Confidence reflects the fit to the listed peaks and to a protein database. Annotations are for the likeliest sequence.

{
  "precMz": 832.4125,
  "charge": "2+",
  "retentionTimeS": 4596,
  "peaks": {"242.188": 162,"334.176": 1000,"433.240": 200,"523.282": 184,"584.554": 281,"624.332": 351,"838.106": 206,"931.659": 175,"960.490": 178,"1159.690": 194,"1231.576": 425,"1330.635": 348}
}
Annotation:
  334.176 b2
  433.240 b3
  523.282 y4
  624.332 y5
  1231.576 y10
  1330.635 y11
Interpretation: YK[Acetyl]VC[Carbamidomethyl]NYGLTFTQK
Conf.: moderate
Alternatives: [Acetyl]-YKVC[Carbamidomethyl]NYGLTFTQK [very weak]
Source protein: Non-selective voltage-gated ion channel VDAC3 (VDAC3, Q9Y277) | Position in protein: 62-74 | Protein's organism: Homo sapiens | Precursor neutral mass: 1662.810 Da

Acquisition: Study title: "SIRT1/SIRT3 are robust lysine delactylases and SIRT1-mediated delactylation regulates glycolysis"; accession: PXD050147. The sample comes from Homo sapiens. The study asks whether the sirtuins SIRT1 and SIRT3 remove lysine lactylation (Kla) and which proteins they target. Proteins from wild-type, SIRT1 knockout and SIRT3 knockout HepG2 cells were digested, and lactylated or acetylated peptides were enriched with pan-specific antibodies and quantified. Experimental condition: strain: HepG2; material: cells; health: hepatoblastoma; genotype: wild type; extract: lysine acetylation peptide enrichment (pan anti-Kac). The enzyme used for digestion was trypsin. The fragmentation method was HCD, and the measurements were made on Q Exactive HF.